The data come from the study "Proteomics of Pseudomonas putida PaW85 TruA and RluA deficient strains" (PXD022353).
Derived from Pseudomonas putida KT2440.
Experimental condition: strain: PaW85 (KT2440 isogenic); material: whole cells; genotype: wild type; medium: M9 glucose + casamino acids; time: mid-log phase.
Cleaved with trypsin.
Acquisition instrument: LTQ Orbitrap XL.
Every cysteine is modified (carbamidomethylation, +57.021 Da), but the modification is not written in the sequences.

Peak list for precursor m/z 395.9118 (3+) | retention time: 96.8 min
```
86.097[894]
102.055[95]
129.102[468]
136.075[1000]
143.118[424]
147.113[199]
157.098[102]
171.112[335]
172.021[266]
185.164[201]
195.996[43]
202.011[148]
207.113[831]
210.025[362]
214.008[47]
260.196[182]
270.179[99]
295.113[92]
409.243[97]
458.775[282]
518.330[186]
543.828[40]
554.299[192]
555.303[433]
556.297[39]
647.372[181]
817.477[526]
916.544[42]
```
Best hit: VGLVGLETAAKK
Reliability: firm, 99%
Elemental formula: C53H96N14O16
Backbone bonds with an ion: 7 of 11
Order not shown by the fragments: G5-L6, T8-K11
Ions assigned:
```
86.097[894] <imm L/I>
102.055[95] <imm E>
129.102[468] <a2>
136.075[1000] <unassigned>
143.118[424] <unassigned>
147.113[199] <y1>
157.098[102] <b2>
171.112[335] <unassigned>
172.021[266] <unassigned>
185.164[201] <unassigned>
195.996[43] <unassigned>
202.011[148] <unassigned>
207.113[831] <unassigned>
210.025[362] <unassigned>
214.008[47] <unassigned>
260.196[182] <unassigned>
270.179[99] <b3>
295.113[92] <unassigned>
409.243[97] <y8++>
458.775[282] <y9++>
518.330[186] <y5>
543.828[40] <y11++>
554.299[192] <unassigned>
555.303[433] <unassigned>
556.297[39] <unassigned>
647.372[181] <y6>
817.477[526] <y8>
916.544[42] <y9>
```